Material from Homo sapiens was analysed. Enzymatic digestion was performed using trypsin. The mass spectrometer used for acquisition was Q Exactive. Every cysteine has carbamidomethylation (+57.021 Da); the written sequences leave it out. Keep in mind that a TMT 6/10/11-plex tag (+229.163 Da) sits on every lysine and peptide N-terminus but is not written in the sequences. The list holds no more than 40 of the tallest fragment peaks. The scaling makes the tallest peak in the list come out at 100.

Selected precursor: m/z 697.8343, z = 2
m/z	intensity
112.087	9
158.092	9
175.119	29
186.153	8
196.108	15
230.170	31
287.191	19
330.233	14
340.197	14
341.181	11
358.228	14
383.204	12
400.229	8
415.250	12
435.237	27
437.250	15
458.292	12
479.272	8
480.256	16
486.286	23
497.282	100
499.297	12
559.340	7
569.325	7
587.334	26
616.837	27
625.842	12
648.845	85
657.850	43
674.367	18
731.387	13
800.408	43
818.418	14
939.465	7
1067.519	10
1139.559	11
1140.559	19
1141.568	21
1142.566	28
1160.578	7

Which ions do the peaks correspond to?
175.119 y1 +R | 400.229 y4 +PAG | 497.282 y5 +P | 287.191 b1 +G | 358.228 b2 +A | 415.250 b3 +G | 486.286 b4 +A | 587.334 b5 +T | 674.367 b6 +S | 731.387 b7 +G | 158.092 y1-17 | 383.204 y4-17 | 480.256 y5-17 | 939.465 y11-98 | 569.325 b5-18 | 800.408 b8-98 | 330.233 a2 | 458.292 a4 | 559.340 a5 | 648.845 prec-98^2 | 112.087 immonium R-17 | 230.170 cleaved tag

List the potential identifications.
- GAGATSGS[Phospho]PPAGR	0.99